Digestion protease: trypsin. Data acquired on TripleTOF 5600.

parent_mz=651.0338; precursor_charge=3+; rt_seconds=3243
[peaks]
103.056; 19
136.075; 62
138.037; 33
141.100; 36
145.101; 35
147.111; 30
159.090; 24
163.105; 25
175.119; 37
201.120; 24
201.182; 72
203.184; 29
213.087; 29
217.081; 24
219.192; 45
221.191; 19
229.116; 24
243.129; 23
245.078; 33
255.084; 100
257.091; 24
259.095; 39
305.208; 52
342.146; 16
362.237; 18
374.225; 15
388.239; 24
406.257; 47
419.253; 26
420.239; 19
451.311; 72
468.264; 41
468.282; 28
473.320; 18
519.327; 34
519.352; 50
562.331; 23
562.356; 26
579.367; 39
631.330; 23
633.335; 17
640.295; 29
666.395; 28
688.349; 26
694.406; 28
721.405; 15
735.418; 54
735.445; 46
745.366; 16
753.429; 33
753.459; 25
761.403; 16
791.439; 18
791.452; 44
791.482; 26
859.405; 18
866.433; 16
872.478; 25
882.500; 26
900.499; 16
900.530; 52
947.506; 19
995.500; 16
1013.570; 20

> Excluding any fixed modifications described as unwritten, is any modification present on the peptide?
Yes, this peptide carries an iTRAQ 8-plex tag on the N-terminus and an iTRAQ 8-plex tag on K11.

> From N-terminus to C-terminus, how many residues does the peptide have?
11 amino acid residues.

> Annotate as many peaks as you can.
[(451.311, "y_1"), (305.208, "intact tag"), (519.352, "b_2"), (406.257, "b_1"), (735.445, "b_4-H2O"), (791.452, "y_4"), (579.367, "y_2"), (694.406, "y_3"), (562.356, "y_2-NH3"), (882.500, "b_5-H2O"), (753.459, "b_4"), (900.499, "b_5")]

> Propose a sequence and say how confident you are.
(+304.21)-TIFSFIFPDQK(+304.21) (confidence 0.99)

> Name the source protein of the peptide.
Mitochondrial outer membrane protein porin (Ahy_A05g025777, A0A445D9G4), residues 92 to 102; it is shared, with other genes numbering 1.

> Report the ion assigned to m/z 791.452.
The ion observed at m/z 791.452 is y_4. It represents the last 4 residues (PDQK), charge 1+.

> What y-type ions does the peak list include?
y1, y2, y3 and y4.